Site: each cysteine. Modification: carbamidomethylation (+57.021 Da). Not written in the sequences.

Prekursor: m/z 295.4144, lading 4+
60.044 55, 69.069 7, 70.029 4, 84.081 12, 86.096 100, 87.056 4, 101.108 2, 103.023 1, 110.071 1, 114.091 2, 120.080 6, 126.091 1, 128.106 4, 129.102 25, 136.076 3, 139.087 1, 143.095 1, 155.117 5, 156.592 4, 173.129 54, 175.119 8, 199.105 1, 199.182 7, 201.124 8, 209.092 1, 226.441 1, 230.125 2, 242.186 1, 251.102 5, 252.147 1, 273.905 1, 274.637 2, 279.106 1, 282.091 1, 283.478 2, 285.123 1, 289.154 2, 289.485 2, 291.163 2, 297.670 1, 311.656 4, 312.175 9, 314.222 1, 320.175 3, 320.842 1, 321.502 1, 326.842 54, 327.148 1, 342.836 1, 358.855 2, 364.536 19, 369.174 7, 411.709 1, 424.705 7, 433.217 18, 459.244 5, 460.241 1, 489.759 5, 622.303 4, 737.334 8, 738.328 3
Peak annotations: 175.119 y1, 312.175 y2, 156.592 y2++, 459.244 y3, 230.125 y3++, 622.303 y4, 311.656 y4++, 737.334 y5, 369.174 y5++, 433.217 y6++, 289.154 y6+++, 489.759 y7++, 326.842 y7+++, 364.536 y8+++, 201.124 b2, 424.705 y6-NH3++, 60.044 a1, 173.129 a2, 242.186 internal IK, 84.081 Imm-K-NH3, 86.096 Imm-L/I, 101.108 Imm-K, 110.071 Imm-H, 120.080 Imm-F, 136.076 Imm-Y
Top candidate: SIIKDYFHR
Reliability: firm, 99%
Molecular formula: C55H83N15O14; Backbone bonds with an ion: 8 of 8; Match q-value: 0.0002; Protein's organism: Homo sapiens; Precursor neutral mass: 1177.628 Da

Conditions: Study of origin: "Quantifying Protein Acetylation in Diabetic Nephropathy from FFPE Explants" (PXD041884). Sampled organism(s): Homo sapiens. The sample: material: kidney explant tissue (formalin-fixed paraffin-embedded); clinical group: diabetic kidney disease. Proteolysis was carried out with trypsin. The spectra come from 6550 iFunnel Q-TOF LC/MS, and fragmentation was by CID.